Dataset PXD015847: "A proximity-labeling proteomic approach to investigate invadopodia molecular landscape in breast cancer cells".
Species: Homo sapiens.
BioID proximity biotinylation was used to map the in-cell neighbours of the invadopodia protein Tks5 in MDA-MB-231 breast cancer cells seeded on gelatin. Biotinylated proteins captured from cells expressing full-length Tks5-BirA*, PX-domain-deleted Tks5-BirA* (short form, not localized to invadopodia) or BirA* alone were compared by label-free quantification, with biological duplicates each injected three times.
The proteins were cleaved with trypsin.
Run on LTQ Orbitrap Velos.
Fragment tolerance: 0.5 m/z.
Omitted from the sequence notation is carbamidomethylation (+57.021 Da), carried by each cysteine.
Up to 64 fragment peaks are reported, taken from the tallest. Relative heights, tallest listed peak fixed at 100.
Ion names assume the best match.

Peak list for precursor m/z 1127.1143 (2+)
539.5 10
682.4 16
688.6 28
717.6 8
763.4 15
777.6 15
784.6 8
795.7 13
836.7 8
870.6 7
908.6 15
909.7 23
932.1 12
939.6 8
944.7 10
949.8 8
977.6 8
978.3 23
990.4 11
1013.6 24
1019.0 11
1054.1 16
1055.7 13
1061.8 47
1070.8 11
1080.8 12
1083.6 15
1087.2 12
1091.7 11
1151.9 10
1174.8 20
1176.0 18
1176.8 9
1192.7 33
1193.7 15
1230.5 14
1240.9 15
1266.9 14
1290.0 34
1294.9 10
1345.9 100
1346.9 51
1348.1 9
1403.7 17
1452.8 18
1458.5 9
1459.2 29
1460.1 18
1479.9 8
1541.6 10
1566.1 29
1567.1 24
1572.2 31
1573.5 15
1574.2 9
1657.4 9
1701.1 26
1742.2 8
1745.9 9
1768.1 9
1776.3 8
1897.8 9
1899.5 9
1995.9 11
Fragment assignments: 688.6 y6, 1061.8 y9, 1174.8 y10, 1345.9 y12, 1459.2 y13, 1572.2 y14, 1701.1 y15, 682.4 b7, 795.7 b8, 908.6 b9, 1192.7 b12, 1452.8 b14, 1566.1 b15, 784.6 y7-17, 777.6 b8-18, 1176.0 y10 M+1, 1193.7 b12 M+1, 1346.9 y12 M+1, 1460.1 y13 M+1, 1567.1 b15 M+1
Match: N(deam)LAGPVEIIGNIMEISNLLNK
Probability correct: 50%
Close rivals: something else, probability 50%